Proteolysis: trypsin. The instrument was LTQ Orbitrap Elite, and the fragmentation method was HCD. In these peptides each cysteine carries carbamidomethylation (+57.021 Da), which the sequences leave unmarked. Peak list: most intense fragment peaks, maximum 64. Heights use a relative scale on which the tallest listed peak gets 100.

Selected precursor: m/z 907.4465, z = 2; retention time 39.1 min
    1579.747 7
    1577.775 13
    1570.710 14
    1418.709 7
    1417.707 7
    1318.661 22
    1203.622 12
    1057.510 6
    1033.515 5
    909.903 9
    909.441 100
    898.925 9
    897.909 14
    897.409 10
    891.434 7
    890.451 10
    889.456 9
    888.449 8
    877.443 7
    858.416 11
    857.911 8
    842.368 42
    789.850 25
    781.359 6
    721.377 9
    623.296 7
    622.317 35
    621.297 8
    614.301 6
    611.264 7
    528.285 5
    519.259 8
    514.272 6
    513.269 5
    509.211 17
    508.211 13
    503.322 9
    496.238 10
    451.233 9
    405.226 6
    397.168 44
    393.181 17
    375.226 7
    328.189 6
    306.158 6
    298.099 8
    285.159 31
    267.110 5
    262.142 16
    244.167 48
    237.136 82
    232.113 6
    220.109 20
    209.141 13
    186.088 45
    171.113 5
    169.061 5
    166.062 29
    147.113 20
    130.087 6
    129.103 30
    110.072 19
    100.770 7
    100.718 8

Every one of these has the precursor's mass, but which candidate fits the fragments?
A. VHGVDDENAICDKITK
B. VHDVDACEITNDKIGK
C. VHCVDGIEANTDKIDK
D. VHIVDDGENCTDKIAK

C, sequence VHCVDGIEANTDKIDK.

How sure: 99%
Explained peaks:
m/z 110.072: immonium H
m/z 129.103: y1-H2O
m/z 130.087: y1-NH3
m/z 147.113: y1
m/z 209.141: a2
m/z 237.136: b2
m/z 262.142: y2
m/z 375.226: y3
m/z 397.168: b3
m/z 496.238: b4
m/z 503.322: y4
m/z 611.264: b5
m/z 857.911: y15++
m/z 858.416: y15++ iso1
m/z 898.925: precursor-NH3++
m/z 1033.515: y9
m/z 1203.622: y11
m/z 1318.661: y12